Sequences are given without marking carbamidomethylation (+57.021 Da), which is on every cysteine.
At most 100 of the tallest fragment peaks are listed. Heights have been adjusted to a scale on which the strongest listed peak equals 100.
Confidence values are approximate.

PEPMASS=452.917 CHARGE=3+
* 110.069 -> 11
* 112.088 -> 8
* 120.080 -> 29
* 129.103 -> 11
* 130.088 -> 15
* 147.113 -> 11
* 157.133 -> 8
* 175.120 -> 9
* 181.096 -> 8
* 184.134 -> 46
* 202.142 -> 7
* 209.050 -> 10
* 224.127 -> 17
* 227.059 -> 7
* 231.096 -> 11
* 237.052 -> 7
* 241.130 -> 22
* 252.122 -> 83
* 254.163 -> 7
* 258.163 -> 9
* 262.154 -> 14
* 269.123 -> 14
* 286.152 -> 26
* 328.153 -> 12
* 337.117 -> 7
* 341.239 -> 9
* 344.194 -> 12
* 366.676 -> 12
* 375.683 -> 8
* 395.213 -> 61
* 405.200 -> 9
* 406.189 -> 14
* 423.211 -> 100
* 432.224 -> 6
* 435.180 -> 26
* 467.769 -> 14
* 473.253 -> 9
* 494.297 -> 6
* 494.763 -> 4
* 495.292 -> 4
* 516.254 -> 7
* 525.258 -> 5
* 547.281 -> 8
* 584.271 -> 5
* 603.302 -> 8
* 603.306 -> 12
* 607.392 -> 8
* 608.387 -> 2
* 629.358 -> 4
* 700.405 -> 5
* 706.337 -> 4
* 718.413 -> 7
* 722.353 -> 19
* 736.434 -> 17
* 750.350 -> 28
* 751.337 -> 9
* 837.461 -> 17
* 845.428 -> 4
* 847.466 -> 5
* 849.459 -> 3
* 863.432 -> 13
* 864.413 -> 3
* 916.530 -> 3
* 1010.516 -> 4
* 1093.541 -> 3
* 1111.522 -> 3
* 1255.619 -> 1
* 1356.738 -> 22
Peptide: REHPTELFTVK, very likely
Molecular formula: C61H97N17O18; Calculated mass: 1355.7197 Da; Explained intensity: 65%; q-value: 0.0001; Neutral mass: 1355.729 Da
Marked peaks: H immonium at 110.069, R-NH3 immonium at 112.088, F immonium at 120.080, y1-H2O at 129.103, y1-NH3 at 130.088, y1 at 147.113, int. TE at 231.096, b4-NH3++ at 252.122, b2-NH3 at 269.123, b2 at 286.152, int. PTE at 328.153, b6-H2O++ at 366.676, b6++ at 375.683, a3 at 395.213, b3-H2O at 405.200, b3-NH3 at 406.189, b3 at 423.211, b7++ at 432.224, y8++ at 467.769, y4 at 494.297, b9-H2O++ at 547.281, b5-H2O at 603.302, y5 at 607.392, y6-H2O at 718.413, y6 at 736.434, b6 at 750.350, y7 at 837.461, b7-H2O at 845.428, b7 at 863.432, y8-H2O at 916.530, b8 at 1010.516, b9-H2O at 1093.541, parent at 1356.738

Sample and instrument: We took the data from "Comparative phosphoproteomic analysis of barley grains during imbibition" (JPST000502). Experimental condition: organism: Hordeum vulgare; strain: Golden Promise; material: embryo; extract: phosphopeptide enrichment (HAMMOC, titania). Digested with trypsin. Mass spectrometer: TripleTOF 5600.